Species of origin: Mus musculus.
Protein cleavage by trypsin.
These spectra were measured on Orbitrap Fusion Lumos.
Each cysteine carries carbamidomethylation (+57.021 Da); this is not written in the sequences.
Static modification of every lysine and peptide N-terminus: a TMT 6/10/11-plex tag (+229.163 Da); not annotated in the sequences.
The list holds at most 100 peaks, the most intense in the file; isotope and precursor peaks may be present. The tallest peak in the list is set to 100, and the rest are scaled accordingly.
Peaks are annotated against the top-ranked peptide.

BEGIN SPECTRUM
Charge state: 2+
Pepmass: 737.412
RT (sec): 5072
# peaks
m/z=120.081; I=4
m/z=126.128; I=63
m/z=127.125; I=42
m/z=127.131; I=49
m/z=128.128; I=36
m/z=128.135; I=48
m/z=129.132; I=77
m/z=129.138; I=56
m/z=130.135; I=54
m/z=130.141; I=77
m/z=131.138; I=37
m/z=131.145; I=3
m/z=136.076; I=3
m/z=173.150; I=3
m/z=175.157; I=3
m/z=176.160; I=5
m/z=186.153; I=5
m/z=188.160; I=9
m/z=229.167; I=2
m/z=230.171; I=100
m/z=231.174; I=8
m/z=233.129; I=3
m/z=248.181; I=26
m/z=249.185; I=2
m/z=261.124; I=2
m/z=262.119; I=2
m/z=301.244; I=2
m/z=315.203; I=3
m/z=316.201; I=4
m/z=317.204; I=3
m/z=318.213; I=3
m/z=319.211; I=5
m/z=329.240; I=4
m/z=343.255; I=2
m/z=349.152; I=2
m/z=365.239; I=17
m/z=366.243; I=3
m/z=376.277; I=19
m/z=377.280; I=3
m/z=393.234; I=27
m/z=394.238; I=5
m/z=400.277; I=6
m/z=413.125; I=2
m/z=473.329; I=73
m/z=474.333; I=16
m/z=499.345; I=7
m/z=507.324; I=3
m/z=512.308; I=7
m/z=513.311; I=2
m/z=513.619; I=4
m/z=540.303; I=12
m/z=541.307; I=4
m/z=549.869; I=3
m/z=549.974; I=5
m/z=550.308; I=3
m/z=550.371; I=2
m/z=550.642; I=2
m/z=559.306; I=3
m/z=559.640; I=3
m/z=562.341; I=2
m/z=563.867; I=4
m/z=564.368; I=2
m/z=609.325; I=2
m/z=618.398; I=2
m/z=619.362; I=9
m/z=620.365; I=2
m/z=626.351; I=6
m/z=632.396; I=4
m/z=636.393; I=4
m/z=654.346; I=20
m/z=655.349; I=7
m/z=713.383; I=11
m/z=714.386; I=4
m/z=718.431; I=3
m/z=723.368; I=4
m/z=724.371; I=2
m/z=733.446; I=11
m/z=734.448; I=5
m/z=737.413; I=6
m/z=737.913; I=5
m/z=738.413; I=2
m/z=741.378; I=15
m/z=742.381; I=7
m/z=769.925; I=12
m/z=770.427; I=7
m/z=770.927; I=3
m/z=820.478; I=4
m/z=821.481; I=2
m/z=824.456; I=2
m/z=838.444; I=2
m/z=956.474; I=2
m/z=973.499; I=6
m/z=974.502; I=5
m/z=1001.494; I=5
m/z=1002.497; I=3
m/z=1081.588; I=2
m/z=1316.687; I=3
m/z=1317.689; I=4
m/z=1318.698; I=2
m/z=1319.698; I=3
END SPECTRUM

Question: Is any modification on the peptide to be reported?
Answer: No reportable modification.

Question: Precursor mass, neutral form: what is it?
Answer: 1472.809 Da = 2 × (m/z − 1.00728).

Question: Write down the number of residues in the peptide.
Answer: Residues: 8.

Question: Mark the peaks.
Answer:
120.081	imm F
126.128	reporter ion
127.125	reporter ion
127.131	reporter ion
128.128	reporter ion
128.135	reporter ion
129.132	reporter ion
129.138	reporter ion
130.135	reporter ion
130.141	reporter ion
131.138	reporter ion
131.145	reporter ion
136.076	imm Y
230.171	cleaved tag
231.174	cleaved tag M+1
233.129	PY-CO internal
261.124	PY internal
262.119	FN internal
349.152	FNS internal
365.239	a_1
366.243	a_1 M+1
376.277	y_1
377.280	y_1 M+1
393.234	b_1
394.238	b_1 M+1
473.329	y_2
474.333	y_2 M+1
512.308	a_2
513.311	a_2 M+1
540.303	b_2
541.307	b_2 M+1
619.362	y_3-NH3
620.365	y_3-NH3 M+1
626.351	a_3
636.393	y_3
654.346	b_3
655.349	b_3 M+1
713.383	a_4
714.386	a_4 M+1
723.368	b_4-H2O
724.371	b_4-H2O M+1
733.446	y_4
734.448	y_4 M+1
737.413	p^2
737.913	p^2 M+1
738.413	p^2 M+2
741.378	b_4
742.381	b_4 M+1
820.478	y_5
821.481	y_5 M+1
973.499	a_6
974.502	a_6 M+1
1001.494	b_6
1002.497	b_6 M+1
1081.588	y_7

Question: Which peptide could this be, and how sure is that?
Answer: YFNSPYPK [0.99]